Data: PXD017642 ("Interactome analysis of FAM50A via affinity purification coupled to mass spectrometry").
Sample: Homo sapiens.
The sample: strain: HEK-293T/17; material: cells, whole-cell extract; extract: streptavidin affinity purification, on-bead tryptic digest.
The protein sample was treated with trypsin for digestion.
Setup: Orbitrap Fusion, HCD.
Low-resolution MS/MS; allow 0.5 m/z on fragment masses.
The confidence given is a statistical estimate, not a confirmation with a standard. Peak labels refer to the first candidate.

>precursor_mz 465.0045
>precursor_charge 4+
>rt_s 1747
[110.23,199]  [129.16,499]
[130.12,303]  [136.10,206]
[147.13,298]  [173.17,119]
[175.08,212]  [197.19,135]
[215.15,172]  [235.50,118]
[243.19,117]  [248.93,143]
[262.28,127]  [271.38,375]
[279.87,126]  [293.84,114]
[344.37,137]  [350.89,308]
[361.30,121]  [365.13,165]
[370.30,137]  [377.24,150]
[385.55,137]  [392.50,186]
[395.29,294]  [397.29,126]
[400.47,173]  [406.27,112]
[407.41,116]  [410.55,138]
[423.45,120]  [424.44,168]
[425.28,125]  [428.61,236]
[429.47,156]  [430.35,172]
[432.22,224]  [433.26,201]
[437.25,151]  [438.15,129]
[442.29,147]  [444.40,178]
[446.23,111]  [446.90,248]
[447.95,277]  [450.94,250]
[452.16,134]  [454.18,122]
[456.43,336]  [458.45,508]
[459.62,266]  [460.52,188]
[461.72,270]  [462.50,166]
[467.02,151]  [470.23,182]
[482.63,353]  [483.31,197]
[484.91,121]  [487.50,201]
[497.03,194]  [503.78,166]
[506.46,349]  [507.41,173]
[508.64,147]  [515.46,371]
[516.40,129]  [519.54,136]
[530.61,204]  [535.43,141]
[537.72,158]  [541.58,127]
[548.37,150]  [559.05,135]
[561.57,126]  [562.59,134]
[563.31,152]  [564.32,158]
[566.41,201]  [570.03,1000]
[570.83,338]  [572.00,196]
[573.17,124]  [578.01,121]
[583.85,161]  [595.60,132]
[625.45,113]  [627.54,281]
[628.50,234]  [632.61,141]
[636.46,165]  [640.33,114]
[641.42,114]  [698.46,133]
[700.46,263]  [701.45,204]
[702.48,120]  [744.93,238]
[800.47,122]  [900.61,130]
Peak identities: 129.16 (b2++ or y1-H2O+), 515.46 (y9++), 350.89 (y6++), 147.13 (y1+), 700.46 (y6+), 450.94 (y8++), 110.23 (immonium H), 636.46 (y11++), 563.31 (y5+), 377.24 (y3+), 900.61 (y8+), 293.84 (b5++)
Ranked matches:
#1 KKTEVEIETVHVSTEK (near certain, 99%)
Mods: none
Precursor error: -0.1 ppm
Share of listed intensity explained: 15%
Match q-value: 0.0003
Source protein: Lysine-rich coiled-coil protein 1 (KRCC1, Q9NPI7)
Observed mass: 1855.989 Da